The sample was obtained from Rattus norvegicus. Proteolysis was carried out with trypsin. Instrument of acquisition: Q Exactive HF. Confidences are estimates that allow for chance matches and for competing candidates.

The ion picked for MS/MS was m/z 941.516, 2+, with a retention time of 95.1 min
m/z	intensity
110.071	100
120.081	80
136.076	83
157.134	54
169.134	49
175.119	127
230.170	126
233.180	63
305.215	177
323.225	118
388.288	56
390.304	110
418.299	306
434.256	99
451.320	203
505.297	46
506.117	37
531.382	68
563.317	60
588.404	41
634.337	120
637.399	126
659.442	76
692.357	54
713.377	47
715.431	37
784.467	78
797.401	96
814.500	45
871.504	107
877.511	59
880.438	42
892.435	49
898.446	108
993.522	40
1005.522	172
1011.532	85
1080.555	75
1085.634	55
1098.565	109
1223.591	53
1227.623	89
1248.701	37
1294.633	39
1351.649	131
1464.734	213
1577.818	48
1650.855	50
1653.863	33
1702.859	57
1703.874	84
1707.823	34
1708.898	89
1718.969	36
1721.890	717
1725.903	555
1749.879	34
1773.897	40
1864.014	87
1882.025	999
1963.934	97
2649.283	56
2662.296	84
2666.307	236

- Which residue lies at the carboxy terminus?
  Lysine [K].

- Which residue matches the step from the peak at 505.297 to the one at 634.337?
  They sit 129.040 apart, and that matches glutamate (E) (residue mass 129.043).

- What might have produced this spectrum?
  (tmtpro)-EAEYTLSFWK(tmtpro) - firm

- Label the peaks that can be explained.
  120.081 is imm. F | 136.076 is imm. Y | 305.215 is whole tag | 434.256 is b(1)+ | 451.320 is y(1)+ | 505.297 is b(2)+ | 634.337 is b(3)+ | 637.399 is y(2)+ | 784.467 is y(3)+ | 797.401 is b(4)+ | 871.504 is y(4)+ | 880.438 is b(5)-H2O+ | 898.446 is b(5)+ | 993.522 is b(6)-H2O+ | 1011.532 is b(6)+ | 1080.555 is b(7)-H2O+ | 1085.634 is y(6)+ | 1098.565 is b(7)+ | 1227.623 is b(8)-H2O+ | 1248.701 is y(7)+ | 1882.025 is p+

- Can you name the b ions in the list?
  b1, b2, b3, b4, b5, b6 and b7.

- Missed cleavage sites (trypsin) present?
  None present.

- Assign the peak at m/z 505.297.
  m/z 505.297 is identified as b(2)+, representing the first 2 residues (EA), charge 1+.